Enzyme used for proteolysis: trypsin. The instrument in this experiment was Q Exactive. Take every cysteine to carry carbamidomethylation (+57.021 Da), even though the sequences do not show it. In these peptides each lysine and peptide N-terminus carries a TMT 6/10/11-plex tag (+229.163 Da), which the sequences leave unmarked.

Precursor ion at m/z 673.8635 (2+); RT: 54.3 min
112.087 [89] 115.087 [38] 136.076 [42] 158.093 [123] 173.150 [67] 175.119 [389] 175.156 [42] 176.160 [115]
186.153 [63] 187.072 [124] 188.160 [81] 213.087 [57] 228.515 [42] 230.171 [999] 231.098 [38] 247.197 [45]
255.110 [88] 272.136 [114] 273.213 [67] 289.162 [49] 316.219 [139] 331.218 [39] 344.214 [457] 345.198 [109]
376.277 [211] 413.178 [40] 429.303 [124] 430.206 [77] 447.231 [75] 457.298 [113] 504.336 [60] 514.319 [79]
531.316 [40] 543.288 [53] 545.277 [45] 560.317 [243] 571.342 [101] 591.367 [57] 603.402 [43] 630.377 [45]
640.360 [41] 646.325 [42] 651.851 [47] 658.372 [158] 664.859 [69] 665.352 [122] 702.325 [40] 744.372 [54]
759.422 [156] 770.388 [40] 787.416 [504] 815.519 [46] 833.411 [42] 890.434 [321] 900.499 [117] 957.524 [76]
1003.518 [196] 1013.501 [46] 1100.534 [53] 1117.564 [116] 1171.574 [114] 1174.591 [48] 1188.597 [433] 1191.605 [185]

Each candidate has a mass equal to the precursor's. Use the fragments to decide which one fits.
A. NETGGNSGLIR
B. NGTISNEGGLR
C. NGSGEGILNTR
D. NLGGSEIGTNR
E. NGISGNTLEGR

Answer D: NLGGSEIGTNR. Matched b and y ion counts: 3 for A, 3 for B, 4 for C, 15 for D and 6 for E.

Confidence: 99%
What each peak is:
112.087  imm. R-NH3
158.093  y1-NH3
175.119  y1
230.171  cleaved tag
272.136  y2-NH3
289.162  y2
316.219  a1
344.214  b1
429.303  a2
430.206  y4-NH3
447.231  y4
457.298  b2
514.319  b3
543.288  y5-NH3
560.317  y5
571.342  b4
630.377  a5
640.360  b5-H2O
658.372  b5
664.859  precursor-H2O++
665.352  precursor-NH3++
759.422  a6
770.388  b6-NH3
787.416  b6
833.411  y8
890.434  y9
900.499  b7
957.524  b8
1003.518  y10